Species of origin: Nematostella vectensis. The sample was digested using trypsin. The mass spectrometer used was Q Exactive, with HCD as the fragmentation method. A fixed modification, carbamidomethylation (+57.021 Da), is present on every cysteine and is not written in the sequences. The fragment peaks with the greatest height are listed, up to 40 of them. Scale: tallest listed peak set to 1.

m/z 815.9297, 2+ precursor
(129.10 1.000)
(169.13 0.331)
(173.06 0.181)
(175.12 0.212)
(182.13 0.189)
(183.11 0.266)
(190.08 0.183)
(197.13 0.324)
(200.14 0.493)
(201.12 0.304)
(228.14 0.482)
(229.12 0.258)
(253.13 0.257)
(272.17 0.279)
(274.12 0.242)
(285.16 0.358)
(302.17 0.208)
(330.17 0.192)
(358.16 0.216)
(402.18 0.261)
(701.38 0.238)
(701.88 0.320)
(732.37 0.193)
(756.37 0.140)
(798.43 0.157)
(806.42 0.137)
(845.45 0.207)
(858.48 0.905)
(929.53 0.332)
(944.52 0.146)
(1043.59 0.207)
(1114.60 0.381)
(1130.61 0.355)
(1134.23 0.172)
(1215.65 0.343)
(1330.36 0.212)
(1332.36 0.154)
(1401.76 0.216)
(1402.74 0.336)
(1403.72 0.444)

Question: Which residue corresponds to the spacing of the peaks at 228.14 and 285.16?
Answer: The peaks are 57.02 apart, matching glycine (G) with residue mass 57.02.

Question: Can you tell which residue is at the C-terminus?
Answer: R, arginine.

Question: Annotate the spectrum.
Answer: 175.12 (y(1)), 272.17 (y(2)), 858.48 (y(8)), 929.53 (y(9)), 1114.60 (y(11)), 1215.65 (y(12)), 1403.72 (y(14)), 228.14 (b(2)), 285.16 (b(3)), 200.14 (a(2))

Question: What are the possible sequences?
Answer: VQGMTGQAPVGAYVPR, probability 99%

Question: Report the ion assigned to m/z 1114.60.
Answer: For m/z 1114.60, the assignment is y(11): the last 11 residues (GQAPVGAYVPR), charge 1+.

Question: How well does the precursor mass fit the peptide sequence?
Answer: Against the calculated m/z of 815.9221, the error is +9.3 ppm.

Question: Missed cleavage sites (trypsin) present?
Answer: No.

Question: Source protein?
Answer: Thyroglobulin type-1 domain-containing protein (NEMVEDRAFT_v1g107430, A7S7C1), residues 148 to 163.